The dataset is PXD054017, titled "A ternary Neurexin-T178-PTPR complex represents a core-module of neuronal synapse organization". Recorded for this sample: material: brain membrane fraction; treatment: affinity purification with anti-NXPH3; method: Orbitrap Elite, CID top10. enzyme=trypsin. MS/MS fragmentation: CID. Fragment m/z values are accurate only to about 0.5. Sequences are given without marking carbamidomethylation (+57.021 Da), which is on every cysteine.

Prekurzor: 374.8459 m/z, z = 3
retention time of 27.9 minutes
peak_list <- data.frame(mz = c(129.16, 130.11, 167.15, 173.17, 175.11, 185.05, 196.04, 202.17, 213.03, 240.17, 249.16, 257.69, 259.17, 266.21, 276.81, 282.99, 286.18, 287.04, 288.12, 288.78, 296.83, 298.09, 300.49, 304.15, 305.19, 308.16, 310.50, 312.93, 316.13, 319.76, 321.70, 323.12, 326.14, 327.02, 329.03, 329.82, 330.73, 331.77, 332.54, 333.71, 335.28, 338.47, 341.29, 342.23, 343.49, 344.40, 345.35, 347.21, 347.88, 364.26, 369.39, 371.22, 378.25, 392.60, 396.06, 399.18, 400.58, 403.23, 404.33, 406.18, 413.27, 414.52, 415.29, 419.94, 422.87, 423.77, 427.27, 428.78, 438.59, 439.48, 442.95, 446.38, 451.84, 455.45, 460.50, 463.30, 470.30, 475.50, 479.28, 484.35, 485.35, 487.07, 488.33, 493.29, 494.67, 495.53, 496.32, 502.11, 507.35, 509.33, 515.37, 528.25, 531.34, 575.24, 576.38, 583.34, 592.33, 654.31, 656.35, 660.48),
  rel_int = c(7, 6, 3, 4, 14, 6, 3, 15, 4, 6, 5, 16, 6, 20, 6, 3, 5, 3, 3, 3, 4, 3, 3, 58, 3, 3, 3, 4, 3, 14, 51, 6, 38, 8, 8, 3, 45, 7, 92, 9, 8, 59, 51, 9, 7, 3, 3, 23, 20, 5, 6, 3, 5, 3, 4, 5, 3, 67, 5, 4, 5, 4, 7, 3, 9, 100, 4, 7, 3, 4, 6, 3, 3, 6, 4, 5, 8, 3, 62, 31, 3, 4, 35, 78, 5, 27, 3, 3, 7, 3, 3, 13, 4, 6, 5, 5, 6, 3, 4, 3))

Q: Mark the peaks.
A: y1 (175.11), y3^2 (202.17), y4^2 (266.21), y2 (304.15), y7^3 (326.14), y5^2 (330.73), y3 (403.23), y3+i (404.33), y6^2 (423.77), y7^2 (488.33), y4 (531.34)

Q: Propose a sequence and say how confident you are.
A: M[Oxidation]EWEKVER
Certainty: firm